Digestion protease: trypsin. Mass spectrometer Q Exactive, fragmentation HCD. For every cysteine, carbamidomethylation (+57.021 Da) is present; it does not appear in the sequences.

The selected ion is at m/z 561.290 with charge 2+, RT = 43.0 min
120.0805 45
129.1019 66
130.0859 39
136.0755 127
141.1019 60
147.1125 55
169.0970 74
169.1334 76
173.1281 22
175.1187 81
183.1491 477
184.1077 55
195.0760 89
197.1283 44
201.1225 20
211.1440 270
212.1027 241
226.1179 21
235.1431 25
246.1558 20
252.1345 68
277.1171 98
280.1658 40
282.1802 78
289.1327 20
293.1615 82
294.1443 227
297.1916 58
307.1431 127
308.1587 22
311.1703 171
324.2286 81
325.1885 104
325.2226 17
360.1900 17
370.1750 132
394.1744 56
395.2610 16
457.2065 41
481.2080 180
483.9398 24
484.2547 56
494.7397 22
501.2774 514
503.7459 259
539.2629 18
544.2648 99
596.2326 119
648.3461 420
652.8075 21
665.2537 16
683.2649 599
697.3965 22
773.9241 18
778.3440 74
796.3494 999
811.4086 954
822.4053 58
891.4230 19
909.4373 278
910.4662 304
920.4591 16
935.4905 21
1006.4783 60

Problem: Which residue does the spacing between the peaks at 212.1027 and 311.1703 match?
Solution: The gap is 99.0676, which matches valine (V), residue mass 99.0684.

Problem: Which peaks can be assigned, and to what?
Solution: 811.4086: y6, 501.2774: y4, 648.3461: y5, 212.1027: b2, 294.1443: b3-17, 311.1703: b3, 136.0755: immonium Y, 195.0760: b2-17, 293.1615: b3-18, 175.1187: y1, 484.2547: y4-17, 184.1077: a2, 120.0805: immonium F, 457.2065: b4-17, 360.1900: internal PVY

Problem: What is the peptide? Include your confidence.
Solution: {"NPVYFPTQR": 0.99}

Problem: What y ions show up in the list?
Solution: y1, y4, y5 and y6.

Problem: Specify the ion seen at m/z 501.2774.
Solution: You are looking at y4 at m/z 501.2774, which corresponds to the last 4 residues (PTQR), charge 1+.